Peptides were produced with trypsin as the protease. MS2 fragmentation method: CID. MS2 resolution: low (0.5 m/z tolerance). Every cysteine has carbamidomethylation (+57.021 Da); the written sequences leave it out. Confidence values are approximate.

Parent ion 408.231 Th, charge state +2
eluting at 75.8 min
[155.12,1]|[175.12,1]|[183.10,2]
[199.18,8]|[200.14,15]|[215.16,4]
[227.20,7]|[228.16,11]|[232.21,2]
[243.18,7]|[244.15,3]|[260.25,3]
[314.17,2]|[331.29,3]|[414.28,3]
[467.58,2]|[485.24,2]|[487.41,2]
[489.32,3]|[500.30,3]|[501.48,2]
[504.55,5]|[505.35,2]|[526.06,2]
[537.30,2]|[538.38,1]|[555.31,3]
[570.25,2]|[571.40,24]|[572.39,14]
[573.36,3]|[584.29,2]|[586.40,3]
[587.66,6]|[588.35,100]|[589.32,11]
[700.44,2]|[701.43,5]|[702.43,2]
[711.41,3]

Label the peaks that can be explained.
175.12 y1 +R, 331.29 y3 +VG, 588.35 y5 +WA, 701.43 y6 +I, 228.16 b2 +NI, 414.28 b3 +W, 485.24 b4 +A, 584.29 b5 +V, 215.16 y2-NH3, 314.17 y3-NH3, 571.40 y5-NH3, 200.14 a2, 589.32 y5 M+1, 702.43 y6 M+1

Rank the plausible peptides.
{"NIWAVGR": 0.99}

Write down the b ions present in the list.
b2, b3, b4 and b5.

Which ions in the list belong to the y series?
y1, y3, y5 and y6.